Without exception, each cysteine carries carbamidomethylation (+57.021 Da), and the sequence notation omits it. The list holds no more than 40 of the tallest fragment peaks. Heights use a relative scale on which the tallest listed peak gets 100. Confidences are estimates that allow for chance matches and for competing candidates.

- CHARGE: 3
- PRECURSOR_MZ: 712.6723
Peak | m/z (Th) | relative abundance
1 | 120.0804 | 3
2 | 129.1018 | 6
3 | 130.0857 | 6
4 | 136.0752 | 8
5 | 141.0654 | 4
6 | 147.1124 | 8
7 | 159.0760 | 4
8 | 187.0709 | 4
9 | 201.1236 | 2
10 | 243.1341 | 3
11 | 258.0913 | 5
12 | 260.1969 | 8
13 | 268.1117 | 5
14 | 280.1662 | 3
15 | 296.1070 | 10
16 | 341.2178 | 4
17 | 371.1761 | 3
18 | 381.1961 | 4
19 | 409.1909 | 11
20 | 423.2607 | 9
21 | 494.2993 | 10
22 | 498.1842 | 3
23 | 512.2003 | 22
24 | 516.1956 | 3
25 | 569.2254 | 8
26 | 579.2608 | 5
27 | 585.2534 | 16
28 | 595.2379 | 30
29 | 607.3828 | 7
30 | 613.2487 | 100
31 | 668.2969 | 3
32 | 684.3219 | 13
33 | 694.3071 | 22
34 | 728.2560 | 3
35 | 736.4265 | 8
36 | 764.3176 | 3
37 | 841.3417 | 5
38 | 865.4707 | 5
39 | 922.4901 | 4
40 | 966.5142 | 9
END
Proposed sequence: ADLEM(ox)QIESLTEELAYLK + an aluminium ion in place of three protons (+23.958 Da) (site open)
Confidence in the match: 0.90
Protein match: Keratin, type I cytoskeletal 10 (KRT10, P13645)
Location: 267-284
Explained peaks: 129.1018: y1-H2O, 130.0857: y1-NH3, 136.0752: immonium Y, 147.1124: y1, 159.0760: a2, 187.0709: b2, 260.1969: y2, 423.2607: y3, 494.2993: y4, 607.3828: y5, 728.2560: b6, 736.4265: y6, 841.3417: b7, 865.4707: y7, 966.5142: y8

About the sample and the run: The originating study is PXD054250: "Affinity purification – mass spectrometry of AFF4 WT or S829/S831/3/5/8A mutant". Organism of origin: Homo sapiens. The sample: strain: HEK293T; material: cells; treatment: insulin; dose: 100 nM; time: 30 min; extract: anti-FLAG immunoprecipitation. Protein digestion was performed with trypsin. The instrument in this experiment was Orbitrap Fusion Lumos. Note that fragments of known charge are reported as if singly charged.